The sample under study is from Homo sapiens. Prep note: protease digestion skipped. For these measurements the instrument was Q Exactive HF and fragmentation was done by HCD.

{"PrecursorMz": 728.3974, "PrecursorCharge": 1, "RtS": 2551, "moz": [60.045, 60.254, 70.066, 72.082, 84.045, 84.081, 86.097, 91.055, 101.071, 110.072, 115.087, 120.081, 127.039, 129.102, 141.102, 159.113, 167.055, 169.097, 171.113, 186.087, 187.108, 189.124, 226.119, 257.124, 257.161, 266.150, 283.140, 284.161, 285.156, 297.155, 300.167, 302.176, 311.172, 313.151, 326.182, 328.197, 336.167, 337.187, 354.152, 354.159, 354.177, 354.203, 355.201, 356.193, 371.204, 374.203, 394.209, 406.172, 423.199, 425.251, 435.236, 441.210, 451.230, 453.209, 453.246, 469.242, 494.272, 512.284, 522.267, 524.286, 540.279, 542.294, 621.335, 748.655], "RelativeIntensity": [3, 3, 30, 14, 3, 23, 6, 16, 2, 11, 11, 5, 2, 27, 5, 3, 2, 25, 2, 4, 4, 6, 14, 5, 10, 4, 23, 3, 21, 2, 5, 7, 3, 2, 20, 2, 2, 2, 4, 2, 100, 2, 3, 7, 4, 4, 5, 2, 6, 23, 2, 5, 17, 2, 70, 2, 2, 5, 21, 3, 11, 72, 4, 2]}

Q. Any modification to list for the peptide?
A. No, none.

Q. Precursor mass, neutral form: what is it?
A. A neutral mass of 727.390 Da follows from (m/z − 1.00728) × 1.

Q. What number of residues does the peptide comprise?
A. Number of residues: 9.

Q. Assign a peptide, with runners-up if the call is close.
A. SVPAGGAVA, 99%

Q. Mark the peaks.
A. 60.045 = a1; 70.066 = immonium P; 72.082 = immonium V; 159.113 = a2; 171.113 = y2-H2O; 186.087 = int AGG; 187.108 = b2; 189.124 = y2; 226.119 = int PAG; 257.124 = int AGGA; 283.140 = int PAGG; 284.161 = b3; 285.156 = int GGAV; 337.187 = b4-H2O; 354.177 = int PAGGA; 355.201 = b4; 374.203 = y5; 394.209 = b5-H2O; 451.230 = b6-H2O; 453.246 = int PAGGAV; 469.242 = b6; 512.284 = a7; 522.267 = b7-H2O; 540.279 = b7; 542.294 = y7; 621.335 = b8-H2O

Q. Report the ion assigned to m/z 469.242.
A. mz=469.242; ion=b6; description=the first 6 residues (SVPAGG), charge 1+